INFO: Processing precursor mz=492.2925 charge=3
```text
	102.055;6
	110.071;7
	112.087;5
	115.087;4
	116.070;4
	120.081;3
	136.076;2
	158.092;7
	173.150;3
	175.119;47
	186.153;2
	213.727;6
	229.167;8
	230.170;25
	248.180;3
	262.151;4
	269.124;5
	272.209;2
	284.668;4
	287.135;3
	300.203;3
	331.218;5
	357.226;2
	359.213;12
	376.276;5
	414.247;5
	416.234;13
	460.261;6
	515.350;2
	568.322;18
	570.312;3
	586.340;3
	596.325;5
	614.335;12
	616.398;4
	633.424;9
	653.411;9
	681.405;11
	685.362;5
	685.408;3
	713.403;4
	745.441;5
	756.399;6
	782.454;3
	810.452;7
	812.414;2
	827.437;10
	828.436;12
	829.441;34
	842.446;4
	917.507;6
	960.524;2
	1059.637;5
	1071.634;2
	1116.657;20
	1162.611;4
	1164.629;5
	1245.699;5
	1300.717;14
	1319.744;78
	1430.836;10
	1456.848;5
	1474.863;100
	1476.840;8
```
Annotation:
* 175.119 = y1
* 633.424 = y3
* 1059.637 = y7
* 1116.657 = y8
* 359.213 = b1
* 416.234 = b2
* 614.335 = b4
* 713.403 = b5
* 842.446 = b6
* 158.092 = y1-NH3
* 515.350 = y2-NH3
* 616.398 = y3-NH3
* 745.441 = y4-NH3
* 596.325 = b4-H2O
* 331.218 = a1
* 586.340 = a4
* 685.408 = a5
* 1474.863 = p
* 102.055 = Imm-E
* 112.087 = Imm-R-NH3
* 230.170 = intact tag
Best candidate: (tmt)-EGPTVETK(tmt)R
Certainty: 99%
Modifications: a TMT 6/10/11-plex tag on the N-terminus and a TMT 6/10/11-plex tag on K8; Chemical formula: C58[13C]8H113N15[15N]2O20; Calculated mass: 1473.8557 Da; Mass error: -0.0 ppm; Explained intensity: 46%; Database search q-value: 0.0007; Taxon: Homo sapiens

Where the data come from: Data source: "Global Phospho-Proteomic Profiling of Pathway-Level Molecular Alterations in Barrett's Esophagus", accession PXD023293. Sample source (organism): Homo sapiens. Recorded for this sample: material: esophageal biopsy; multiplexed: Barrett's esophagus, paired adjacent normal and non-Barrett's control biopsies. Proteolytic enzyme: trypsin. The mass spectrometer used for acquisition was Q Exactive HF-X. Fragments with a clear isotope pattern were recalculated as singly charged ions.